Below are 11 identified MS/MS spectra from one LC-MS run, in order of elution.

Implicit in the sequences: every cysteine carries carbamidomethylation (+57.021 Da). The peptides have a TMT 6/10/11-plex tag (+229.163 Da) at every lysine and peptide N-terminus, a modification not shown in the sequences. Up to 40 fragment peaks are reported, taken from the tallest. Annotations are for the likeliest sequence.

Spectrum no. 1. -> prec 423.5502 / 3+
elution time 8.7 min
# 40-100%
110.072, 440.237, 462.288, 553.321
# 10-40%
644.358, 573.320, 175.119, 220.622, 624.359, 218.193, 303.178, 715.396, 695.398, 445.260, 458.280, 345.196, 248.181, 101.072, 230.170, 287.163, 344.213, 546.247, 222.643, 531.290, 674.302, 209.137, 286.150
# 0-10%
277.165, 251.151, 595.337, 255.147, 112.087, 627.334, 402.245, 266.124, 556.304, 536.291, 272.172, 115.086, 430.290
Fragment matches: {"175.119": "y1 +R", "272.172": "y2 +P", "546.247": "y4 +NC", "674.302": "y5 +Q", "345.196": "b1 +D", "458.280": "b2 +L", "595.337": "b3 +H", "255.147": "y2-NH3", "430.290": "a2", "101.072": "Q immonium", "110.072": "H immonium", "112.087": "R-NH3 immonium", "230.170": "tag ion"}
Hits:
1. DLHQNCPR: 0.99
Modifications: only the fixed ones
Calculated monoisotopic mass: 1267.6294 Da
Precursor error: -0.5 ppm
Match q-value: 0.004
Taxon: Rattus norvegicus

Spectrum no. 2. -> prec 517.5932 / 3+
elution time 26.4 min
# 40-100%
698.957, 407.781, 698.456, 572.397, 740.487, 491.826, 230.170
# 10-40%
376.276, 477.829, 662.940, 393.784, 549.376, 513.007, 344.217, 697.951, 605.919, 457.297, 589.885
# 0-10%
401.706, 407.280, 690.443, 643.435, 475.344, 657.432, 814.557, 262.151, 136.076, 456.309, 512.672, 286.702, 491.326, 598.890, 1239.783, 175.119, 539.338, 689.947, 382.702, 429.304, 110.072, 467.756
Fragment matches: {"175.119": "y1 +R", "262.151": "y2 +S", "401.706": "b4²⁺", "230.170": "tag ion"}
Hits:
1. RWDDVVCESR: 0.90
Modifications: only the fixed ones
Calculated monoisotopic mass: 1549.7510 Da
Precursor error: +4.4 ppm
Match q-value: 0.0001
Taxon: Rattus norvegicus

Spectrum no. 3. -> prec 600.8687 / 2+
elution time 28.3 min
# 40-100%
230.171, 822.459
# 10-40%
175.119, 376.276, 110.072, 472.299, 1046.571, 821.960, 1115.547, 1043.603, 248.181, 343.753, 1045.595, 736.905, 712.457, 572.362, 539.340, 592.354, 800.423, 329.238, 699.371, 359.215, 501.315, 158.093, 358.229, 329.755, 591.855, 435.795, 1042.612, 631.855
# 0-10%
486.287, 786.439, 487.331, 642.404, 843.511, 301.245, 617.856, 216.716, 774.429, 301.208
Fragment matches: {"175.119": "y1 +R", "843.511": "y8", "358.229": "b1 +Q", "486.287": "b2 +Q", "712.457": "b4 +LL", "158.093": "y1-NH3", "592.354": "precursor-NH3²⁺", "230.171": "tag ion"}
Hits:
1. QQLLISGGR: 0.85
2. QQLLATAAR: 0.15
Different peptides fit this precursor.
Modifications: only the fixed ones
Calculated monoisotopic mass: 1199.7189 Da
Precursor error: +3.3 ppm
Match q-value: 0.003
Taxon: Rattus norvegicus

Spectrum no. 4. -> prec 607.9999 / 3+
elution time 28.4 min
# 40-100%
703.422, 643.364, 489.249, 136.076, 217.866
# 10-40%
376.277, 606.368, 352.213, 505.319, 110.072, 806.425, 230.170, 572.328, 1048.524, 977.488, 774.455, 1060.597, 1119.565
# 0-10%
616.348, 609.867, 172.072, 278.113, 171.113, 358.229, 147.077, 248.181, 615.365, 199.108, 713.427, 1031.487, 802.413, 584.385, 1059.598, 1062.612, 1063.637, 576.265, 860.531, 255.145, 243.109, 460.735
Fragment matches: {"376.277": "y1 +K", "505.319": "y2 +E", "606.368": "y3 +T", "703.422": "y4 +P", "352.213": "y4²⁺", "774.455": "y5 +A", "572.328": "b3 +DIN", "643.364": "b4 +A", "806.425": "b5 +Y", "977.488": "b7 +NG", "1048.524": "b8 +A", "1119.565": "b9 +A", "615.365": "a4", "171.113": "internal PT-CO", "172.072": "internal NG", "199.108": "internal PT", "243.109": "internal NGA", "278.113": "internal YN", "136.076": "Y immonium", "230.170": "tag ion"}
Hits:
1. DINAYNGAAPTEK: 0.99
Modifications: only the fixed ones
Calculated monoisotopic mass: 1820.9674 Da
Precursor error: +5.7 ppm
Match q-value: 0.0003
Taxon: Rattus norvegicus

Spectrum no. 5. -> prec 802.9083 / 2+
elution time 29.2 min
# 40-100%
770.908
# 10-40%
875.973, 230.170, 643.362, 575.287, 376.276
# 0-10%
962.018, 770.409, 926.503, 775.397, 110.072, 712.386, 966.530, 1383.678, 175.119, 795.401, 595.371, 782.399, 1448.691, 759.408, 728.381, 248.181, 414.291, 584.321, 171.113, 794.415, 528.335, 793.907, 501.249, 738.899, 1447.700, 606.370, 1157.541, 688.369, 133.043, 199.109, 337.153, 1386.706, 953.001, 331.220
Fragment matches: {"376.276": "y1 +K", "331.220": "b1 +T", "575.287": "b3 +ED", "688.369": "b4 +L", "759.408": "b5 +A", "966.530": "y6-CH4SO", "770.908": "precursor-CH4SO²⁺", "793.907": "precursor-H2O²⁺", "133.043": "C(cam) immonium", "230.170": "tag ion", "794.415": "precursor-H2O²⁺ isotope"}
Hits:
1. TEDLACM(ox)YK: 0.90
Modifications: oxidation on M7
Calculated monoisotopic mass: 1603.7992 Da
Precursor error: +1.8 ppm
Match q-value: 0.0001
Taxon: Rattus norvegicus

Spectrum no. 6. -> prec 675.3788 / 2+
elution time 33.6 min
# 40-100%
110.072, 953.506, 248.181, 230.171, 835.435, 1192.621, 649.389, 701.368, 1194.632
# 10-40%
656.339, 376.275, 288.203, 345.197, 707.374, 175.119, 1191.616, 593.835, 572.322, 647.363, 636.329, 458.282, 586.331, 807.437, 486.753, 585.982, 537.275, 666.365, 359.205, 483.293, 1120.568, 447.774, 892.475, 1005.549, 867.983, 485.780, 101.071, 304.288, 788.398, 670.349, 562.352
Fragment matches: {"376.275": "y1 +K", "562.352": "y2 +W", "649.389": "y3 +S", "892.475": "y5 +QD", "1005.549": "y6 +I", "345.197": "b1 +D", "458.282": "b2 +I", "586.331": "b3 +Q", "701.368": "b4 +D", "788.398": "b5 +S", "666.365": "precursor-H2O²⁺", "101.071": "Q immonium", "230.171": "tag ion"}
Hits:
1. DIQDSWK: 0.99
Modifications: only the fixed ones
Calculated monoisotopic mass: 1348.7393 Da
Precursor error: +2.8 ppm
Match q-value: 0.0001

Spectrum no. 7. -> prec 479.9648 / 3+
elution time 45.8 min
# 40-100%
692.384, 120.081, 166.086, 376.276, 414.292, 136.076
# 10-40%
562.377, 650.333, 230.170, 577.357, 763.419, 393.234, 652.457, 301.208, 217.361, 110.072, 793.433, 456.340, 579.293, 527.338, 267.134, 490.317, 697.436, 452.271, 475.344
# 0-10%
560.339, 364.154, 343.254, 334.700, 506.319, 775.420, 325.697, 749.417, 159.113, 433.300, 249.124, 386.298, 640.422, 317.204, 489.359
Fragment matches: {"376.276": "y1 +K", "475.344": "y2 +V", "562.377": "y3 +S", "393.234": "b1 +Y", "579.293": "b3 +AD", "650.333": "b4 +A", "763.419": "b5 +L", "136.076": "Y immonium", "230.170": "tag ion"}
Hits:
1. YADALLSVK: 0.99
Modifications: only the fixed ones
Calculated monoisotopic mass: 1436.8645 Da
Precursor error: +5.6 ppm
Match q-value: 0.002

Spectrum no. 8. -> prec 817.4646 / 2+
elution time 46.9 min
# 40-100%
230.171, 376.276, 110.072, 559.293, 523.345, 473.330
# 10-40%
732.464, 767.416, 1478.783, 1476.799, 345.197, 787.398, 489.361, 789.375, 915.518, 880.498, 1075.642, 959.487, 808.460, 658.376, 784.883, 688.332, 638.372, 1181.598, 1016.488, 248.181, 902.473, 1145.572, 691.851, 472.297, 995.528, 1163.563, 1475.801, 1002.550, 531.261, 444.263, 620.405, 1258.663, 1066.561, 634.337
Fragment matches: {"376.276": "y1 +K", "489.361": "y2 +I", "732.464": "y4 +GW", "1075.642": "y7 +ETI", "345.197": "b1 +D", "444.263": "b2 +V", "559.293": "b3 +D", "688.332": "b4 +E", "789.375": "b5 +T", "902.473": "b6 +I", "959.487": "b7 +G", "1145.572": "b8 +W", "1258.663": "b9 +I", "808.460": "precursor-H2O²⁺", "230.171": "tag ion"}
Hits:
1. DVDETIGWIK: 0.99
Modifications: only the fixed ones
Calculated monoisotopic mass: 1632.9129 Da
Precursor error: +1.1 ppm
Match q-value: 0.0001

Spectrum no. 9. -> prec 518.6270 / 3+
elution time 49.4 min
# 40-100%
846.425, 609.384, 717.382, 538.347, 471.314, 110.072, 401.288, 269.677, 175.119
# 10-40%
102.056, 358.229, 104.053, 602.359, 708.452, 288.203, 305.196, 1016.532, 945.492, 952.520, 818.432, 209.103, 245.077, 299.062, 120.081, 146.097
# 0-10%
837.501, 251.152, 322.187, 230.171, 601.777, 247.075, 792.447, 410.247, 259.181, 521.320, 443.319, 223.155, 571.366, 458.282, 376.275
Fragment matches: {"175.119": "y1 +R", "288.203": "y2 +L", "401.288": "y3 +L", "538.347": "y4 +H", "269.677": "y4²⁺", "609.384": "y5 +A", "305.196": "y5²⁺", "708.452": "y6 +V", "837.501": "y7 +E", "952.520": "y8 +D", "358.229": "b1 +Q", "471.314": "b2 +L", "602.359": "b3 +M", "717.382": "b4 +D", "846.425": "b5 +E", "945.492": "b6 +V", "1016.532": "b7 +A", "521.320": "y4-NH3", "410.247": "y7-H2O²⁺", "443.319": "a2", "818.432": "a5", "209.103": "internal AH", "223.155": "internal HL-CO", "245.077": "internal DE", "247.075": "internal MD", "251.152": "internal HL", "322.187": "internal AHL", "102.056": "E immonium", "104.053": "M immonium", "110.072": "H immonium", "230.171": "tag ion"}
Hits:
1. QLMDEVAHLLR: 0.99
Modifications: only the fixed ones
Calculated monoisotopic mass: 1552.8598 Da
Precursor error: -0.4 ppm
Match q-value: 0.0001
Taxon: Rattus norvegicus

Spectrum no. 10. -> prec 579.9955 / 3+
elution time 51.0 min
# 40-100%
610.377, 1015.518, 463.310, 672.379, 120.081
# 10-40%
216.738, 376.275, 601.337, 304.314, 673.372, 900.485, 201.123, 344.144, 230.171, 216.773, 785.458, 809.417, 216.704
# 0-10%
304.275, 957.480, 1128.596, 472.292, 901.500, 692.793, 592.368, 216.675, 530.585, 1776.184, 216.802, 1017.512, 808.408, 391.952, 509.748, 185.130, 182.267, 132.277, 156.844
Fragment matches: {"376.275": "y1 +K", "463.310": "y2 +S", "610.377": "y3 +F", "472.292": "b2 +EL", "601.337": "b3 +E", "672.379": "b4 +A", "785.458": "b5 +L", "900.485": "b6 +D", "1015.518": "b7 +D", "1128.596": "b8 +I", "592.368": "y3-H2O", "344.144": "internal LDD", "120.081": "F immonium", "230.171": "tag ion"}
Hits:
1. ELEALDDIFSK: 0.99
Modifications: only the fixed ones
Calculated monoisotopic mass: 1736.9602 Da
Precursor error: +2.6 ppm
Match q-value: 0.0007
Taxon: Rattus norvegicus

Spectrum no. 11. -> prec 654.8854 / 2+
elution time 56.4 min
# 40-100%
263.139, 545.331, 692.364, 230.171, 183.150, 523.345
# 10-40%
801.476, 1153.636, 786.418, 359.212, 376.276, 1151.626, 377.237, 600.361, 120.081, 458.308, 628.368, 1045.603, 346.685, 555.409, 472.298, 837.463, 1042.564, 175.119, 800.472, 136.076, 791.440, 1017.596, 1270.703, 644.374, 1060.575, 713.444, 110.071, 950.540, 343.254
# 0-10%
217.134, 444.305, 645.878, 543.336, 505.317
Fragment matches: {"376.276": "y1 +K", "523.345": "y2 +F", "837.463": "y5 +AQD", "950.540": "y6 +I", "359.212": "b1 +E", "472.298": "b2 +I", "543.336": "b3 +A", "786.418": "b5 +QD", "444.305": "a2", "645.878": "precursor-H2O²⁺", "120.081": "F immonium", "230.171": "tag ion"}
Hits:
1. EIAQDFK: 0.99
Modifications: only the fixed ones
Calculated monoisotopic mass: 1307.7491 Da
Precursor error: +5.5 ppm
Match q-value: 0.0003

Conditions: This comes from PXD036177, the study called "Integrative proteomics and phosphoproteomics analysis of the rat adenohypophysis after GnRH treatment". This sample is of Rattus norvegicus origin. Experimental condition: material: adenohypophysis; multiplexed conditions: negative control and GnRH (gonadorelin) treated. The proteins underwent trypsin digestion. Mass spectrometer Q Exactive HF, fragmentation HCD.